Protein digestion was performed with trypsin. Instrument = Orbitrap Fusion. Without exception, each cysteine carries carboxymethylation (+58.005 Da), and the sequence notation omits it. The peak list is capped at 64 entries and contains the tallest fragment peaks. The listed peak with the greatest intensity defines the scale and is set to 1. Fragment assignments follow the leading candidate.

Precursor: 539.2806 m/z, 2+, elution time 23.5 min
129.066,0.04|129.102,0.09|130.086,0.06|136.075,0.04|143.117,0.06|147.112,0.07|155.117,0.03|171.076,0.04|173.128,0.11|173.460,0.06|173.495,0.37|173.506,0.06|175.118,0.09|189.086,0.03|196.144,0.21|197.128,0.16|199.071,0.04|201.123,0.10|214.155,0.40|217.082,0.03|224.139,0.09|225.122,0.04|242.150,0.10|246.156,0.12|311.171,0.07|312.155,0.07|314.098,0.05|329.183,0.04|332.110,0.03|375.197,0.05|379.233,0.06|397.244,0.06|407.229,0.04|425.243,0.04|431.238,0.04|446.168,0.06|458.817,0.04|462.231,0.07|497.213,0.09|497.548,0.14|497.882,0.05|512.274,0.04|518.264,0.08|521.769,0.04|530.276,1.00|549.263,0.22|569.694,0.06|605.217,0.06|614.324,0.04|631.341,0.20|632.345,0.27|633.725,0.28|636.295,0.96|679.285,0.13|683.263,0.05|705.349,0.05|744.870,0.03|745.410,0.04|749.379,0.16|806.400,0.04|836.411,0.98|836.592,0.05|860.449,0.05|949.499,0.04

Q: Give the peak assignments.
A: 175.12 is y1 +R, 246.16 is y2 +A, 375.20 is y3 +E, 462.23 is y4 +S, 549.26 is y5 +S, 636.30 is y6 +S, 749.38 is y7 +I, 836.41 is y8 +S, 949.50 is y9 +I, 242.15 is b2 +QI, 329.18 is b3 +S, 224.14 is b2-H2O, 225.12 is b2-NH3, 311.17 is b3-H2O, 312.16 is b3-NH3, 425.24 is b4-NH3, 512.27 is b5-NH3, 214.16 is a2, 530.28 is p-H2O 2+, 173.13 is int(IS-CO), 189.09 is int(SE-CO), 199.07 is int(SE-H2O), 201.12 is int(IS), 217.08 is int(SE)

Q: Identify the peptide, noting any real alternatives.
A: QISISSSEAR
Estimated probability: 0.99
Runners-up: none found

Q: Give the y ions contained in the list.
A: y1, y2, y3, y4, y5, y6, y7, y8 and y9.

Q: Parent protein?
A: Laminin subunit alpha-2 (A0A8D1AS40), residues 570 to 579 (not unique: other genes encoding it, 29).